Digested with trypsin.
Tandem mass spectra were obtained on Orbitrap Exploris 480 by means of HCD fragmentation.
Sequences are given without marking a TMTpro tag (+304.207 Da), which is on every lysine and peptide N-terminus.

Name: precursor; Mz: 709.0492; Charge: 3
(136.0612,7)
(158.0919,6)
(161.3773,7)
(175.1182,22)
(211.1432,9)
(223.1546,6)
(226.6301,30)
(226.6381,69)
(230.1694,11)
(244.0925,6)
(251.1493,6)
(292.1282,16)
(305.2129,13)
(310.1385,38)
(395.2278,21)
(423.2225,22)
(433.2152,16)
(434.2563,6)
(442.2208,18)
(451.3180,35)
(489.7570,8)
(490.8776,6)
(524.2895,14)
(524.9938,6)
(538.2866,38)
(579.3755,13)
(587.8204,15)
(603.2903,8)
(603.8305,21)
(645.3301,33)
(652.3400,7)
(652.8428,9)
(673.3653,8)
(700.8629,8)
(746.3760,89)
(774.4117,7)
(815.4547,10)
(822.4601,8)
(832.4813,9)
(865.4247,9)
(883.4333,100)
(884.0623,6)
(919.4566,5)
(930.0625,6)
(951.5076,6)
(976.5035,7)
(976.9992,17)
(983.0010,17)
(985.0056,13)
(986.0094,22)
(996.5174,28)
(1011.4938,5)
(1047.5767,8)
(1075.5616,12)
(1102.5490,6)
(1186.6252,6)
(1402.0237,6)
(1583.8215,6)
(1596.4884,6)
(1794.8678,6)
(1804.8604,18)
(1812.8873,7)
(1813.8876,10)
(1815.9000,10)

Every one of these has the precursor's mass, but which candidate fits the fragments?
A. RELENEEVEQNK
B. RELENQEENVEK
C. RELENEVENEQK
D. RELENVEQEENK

C
b and y ions with a match: 6 for A, 2 for B, 9 for C and 4 for D.

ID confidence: 0.99
Fragment ions:
tag ion: 305.2129
y1: 451.3180
b6^2: 538.2866
y2: 579.3755
b7^2: 587.8204
b8^2: 652.3400
b8^2 M+1: 652.8428
b4-17: 815.4547
y4: 822.4601
b4: 832.4813
y5: 951.5076
a6: 1047.5767
b6: 1075.5616